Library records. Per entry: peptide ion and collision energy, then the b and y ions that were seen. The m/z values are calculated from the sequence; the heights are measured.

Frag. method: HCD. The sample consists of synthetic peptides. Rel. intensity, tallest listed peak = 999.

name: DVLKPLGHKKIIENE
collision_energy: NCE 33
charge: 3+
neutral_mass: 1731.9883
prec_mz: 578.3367
m_z: [148.06,215.10,262.10,328.19,391.15,430.75,456.28,494.80,504.23,505.79,553.33,558.85,590.84,615.39,639.36,666.42,671.93,703.41,723.44,736.45,745.41,759.95,793.47,860.50,873.50,988.59,1067.58,1277.72]
rel_int: [729,999,450,200,70,50,30,120,30,70,30,160,30,250,719,30,280,260,100,480,90,370,170,50,70,40,30,60]
annotation: ["y1","b2","y2","b3","y3","b8++","b4","b9++","y4","y8++","b5","b10++","y10++","b11++","y11++","b6","b12++","y12++","b7","b13++","y6","y13++","b14++","b8","y7","b9","y9","y11"]

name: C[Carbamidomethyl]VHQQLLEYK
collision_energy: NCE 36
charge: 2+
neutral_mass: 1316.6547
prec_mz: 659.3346
m_z: [147.11,260.11,310.18,327.14,383.69,397.17,439.22,525.22,529.79,552.30,653.28,665.39,766.37,793.45,879.45,921.50,1008.49,1058.56]
rel_int: [759,70,999,70,120,509,130,310,280,160,599,100,659,140,280,180,260,240]
annotation: ["y1","b2","y2","b5++","b6++","b3","y3","b4","y8++","y4","b5","y5","b6","y6","b7","y7","b8","y8"]

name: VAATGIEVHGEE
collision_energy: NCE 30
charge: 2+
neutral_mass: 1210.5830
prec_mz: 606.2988
m_z: [148.06,171.11,242.15,334.12,343.20,400.22,406.69,435.20,471.18,485.73,513.30,521.25,570.25,642.35,699.29,812.38,869.40,970.45,1041.48,1112.52]
rel_int: [80,999,310,20,120,50,20,20,420,100,20,50,160,10,240,120,519,370,450,190]
annotation: ["y1","b2","b3","y3","b4","b5","y7++","y8++","y4","y9++","b6","y10++","y5","b7","y6","y7","y8","y9","y10","y11"]

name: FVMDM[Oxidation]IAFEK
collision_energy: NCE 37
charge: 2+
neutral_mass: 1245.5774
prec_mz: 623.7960
m_z: [147.11,247.14,276.16,423.22,494.26,607.34,754.38,869.41,1000.45]
rel_int: [599,862,463,925,999,494,231,431,526]
annotation: ["y1","b2","y2","y3","y4","y5","y6","y7","y8"]

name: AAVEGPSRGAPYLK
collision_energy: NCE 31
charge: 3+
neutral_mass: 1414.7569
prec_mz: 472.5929
m_z: [143.08,147.11,242.15,260.20,423.26,494.78,520.31,523.29,587.81,637.35,648.37,672.87,825.42,988.56,1045.58,1174.62]
rel_int: [270,250,80,150,10,90,90,849,999,759,20,210,10,10,40,10]
annotation: ["b2","y1","b3","y2","y3","y9++","y4","y10++","y11++","y12++","y6","y13++","b9","y9","y10","y11"]

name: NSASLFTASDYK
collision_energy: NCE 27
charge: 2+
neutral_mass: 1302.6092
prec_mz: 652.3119
m_z: [147.11,202.08,273.12,310.18,360.15,425.20,473.24,512.24,516.26,583.27,620.30,684.32,721.35,831.39,944.47,1031.50,1102.54,1189.57]
rel_int: [60,729,390,230,170,80,40,180,10,200,30,539,10,999,380,879,500,50]
annotation: ["y1","b2","b3","y2","b4","y3","b5","y4","y9++","y5","b6","y6","b7","y7","y8","y9","y10","y11"]

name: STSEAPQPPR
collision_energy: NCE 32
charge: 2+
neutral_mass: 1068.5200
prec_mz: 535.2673
m_z: [175.12,189.09,272.17,276.12,297.67,333.19,369.22,405.16,476.20,497.28,594.34,665.37,794.42,881.45]
rel_int: [40,160,20,10,160,40,270,40,30,40,999,370,170,440]
annotation: ["y1","b2","y2","b3","y5++","y6++","y3","b4","b5","y4","y5","y6","y7","y8"]